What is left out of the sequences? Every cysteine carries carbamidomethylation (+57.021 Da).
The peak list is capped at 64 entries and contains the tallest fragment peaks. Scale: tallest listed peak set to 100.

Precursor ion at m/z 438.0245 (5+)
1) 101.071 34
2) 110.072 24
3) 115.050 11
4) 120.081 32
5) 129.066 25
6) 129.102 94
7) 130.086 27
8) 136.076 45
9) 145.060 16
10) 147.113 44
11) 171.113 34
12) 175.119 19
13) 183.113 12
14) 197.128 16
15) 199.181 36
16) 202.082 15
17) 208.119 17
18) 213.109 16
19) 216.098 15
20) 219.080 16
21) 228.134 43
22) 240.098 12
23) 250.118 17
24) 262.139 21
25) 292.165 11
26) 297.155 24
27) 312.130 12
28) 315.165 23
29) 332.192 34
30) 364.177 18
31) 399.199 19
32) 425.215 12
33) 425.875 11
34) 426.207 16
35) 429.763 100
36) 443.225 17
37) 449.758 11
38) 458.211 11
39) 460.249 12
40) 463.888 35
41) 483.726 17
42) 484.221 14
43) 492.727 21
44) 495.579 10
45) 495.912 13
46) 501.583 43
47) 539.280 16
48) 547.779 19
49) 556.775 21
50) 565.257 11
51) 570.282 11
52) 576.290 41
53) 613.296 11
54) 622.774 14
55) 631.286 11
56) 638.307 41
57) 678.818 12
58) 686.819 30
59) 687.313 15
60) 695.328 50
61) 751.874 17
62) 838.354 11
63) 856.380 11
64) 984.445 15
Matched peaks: {"147.113": "y1", "262.139": "y2", "399.199": "y3", "364.177": "y6^2", "984.445": "y8", "492.727": "y8^2", "556.775": "y9^2", "638.307": "y10^2", "425.875": "y10^3", "695.328": "y11^2", "463.888": "y11^3", "751.874": "y12^2", "501.583": "y12^3", "539.280": "y13^3", "171.113": "b2", "228.134": "b3", "315.165": "b4", "443.225": "b5", "129.102": "y1-18", "130.086": "y1-17", "483.726": "y8-18^2", "686.819": "y11-17^2", "297.155": "b4-18", "425.215": "b5-18", "115.050": "int GG", "145.060": "int GS", "202.082": "int GGS", "216.098": "int SQ", "292.165": "int YK", "101.071": "Q immonium", "110.072": "H immonium", "136.076": "Y immonium", "426.207": "y10^3 13C"}
Peptide call: LGGSQQLLNYKQEGRDHDK - 99%
Modifications: none | Calculated monoisotopic mass: 2185.0876 Da | Precursor mass error: -0.7 ppm | Matched intensity: 59% | Bonds covered: 14 of 18 | Protein's organism: Homo sapiens

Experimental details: In terms of species, the sample is from Homo sapiens. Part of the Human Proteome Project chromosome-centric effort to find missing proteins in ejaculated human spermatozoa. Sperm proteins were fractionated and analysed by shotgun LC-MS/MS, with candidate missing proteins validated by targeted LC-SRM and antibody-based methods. Recorded for this sample: material: ejaculated spermatozoa. Fragmentation | HCD.